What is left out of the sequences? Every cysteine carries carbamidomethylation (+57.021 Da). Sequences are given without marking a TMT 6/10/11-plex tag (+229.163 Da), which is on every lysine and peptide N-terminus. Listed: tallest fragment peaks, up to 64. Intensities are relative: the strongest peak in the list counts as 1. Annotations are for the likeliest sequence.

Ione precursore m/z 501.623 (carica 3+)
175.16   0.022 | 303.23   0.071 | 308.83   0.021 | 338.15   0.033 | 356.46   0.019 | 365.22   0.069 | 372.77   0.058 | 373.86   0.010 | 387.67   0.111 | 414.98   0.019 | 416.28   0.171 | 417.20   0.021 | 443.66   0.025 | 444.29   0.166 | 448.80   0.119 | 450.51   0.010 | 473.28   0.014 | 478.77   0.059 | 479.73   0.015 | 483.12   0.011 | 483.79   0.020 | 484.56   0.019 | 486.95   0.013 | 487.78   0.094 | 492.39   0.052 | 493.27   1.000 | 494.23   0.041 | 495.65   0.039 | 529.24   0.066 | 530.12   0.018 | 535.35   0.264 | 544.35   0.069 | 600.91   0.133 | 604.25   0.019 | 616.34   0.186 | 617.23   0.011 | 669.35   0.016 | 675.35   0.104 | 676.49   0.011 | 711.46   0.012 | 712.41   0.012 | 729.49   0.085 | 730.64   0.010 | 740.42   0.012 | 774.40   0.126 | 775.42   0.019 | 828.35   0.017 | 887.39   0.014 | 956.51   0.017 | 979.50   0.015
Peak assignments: 175.16 [y1 +R], 303.23 [y2 +Q], 416.28 [y3 +L], 529.24 [y4 +L], 616.34 [y5 +S], 308.83 [y5^2+], 729.49 [y6 +L], 365.22 [y6^2+], 675.35 [b4], 338.15 [b4^2+], 774.40 [b5 +V], 387.67 [b5^2+], 444.29 [b6^2+ +L], 487.78 [b7^2+ +S], 544.35 [b8^2+ +L], 600.91 [b9^2+ +L], 478.77 [b7-18^2+], 535.35 [b8-18^2+], 495.65 [prec-18^3+], 417.20 [y3 13C], 530.12 [y4 13C], 617.23 [y5 13C], 676.49 [b4 13C], 730.64 [y6 13C], 775.42 [b5 13C]
Best candidate: QDMAVLSLLQR
Confidence in the match: confident, 99%
Mods: only the fixed ones; Elemental formula: C62[13C]4H116N17[15N]O19S; Monoisotopic mass: 1501.8489 Da; Intensity explained: 56%; Bond coverage: 7 of 10; Precursor neutral mass: 1501.847 Da; Order not shown by the fragments: Q1-A4

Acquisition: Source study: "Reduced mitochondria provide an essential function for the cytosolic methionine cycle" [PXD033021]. Biological source: Paratrimastix pyriformis. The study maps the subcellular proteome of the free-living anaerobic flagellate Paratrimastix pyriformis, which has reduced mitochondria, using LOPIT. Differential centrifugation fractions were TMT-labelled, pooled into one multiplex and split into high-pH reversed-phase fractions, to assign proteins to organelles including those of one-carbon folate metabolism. Sample conditions: material: cells; tmt channels: differential centrifugation subcellular fractions (LOPIT). Cleaved with trypsin. For these measurements the instrument was Orbitrap Fusion and fragmentation was done by CID. Fragment m/z values are accurate only to about 0.5.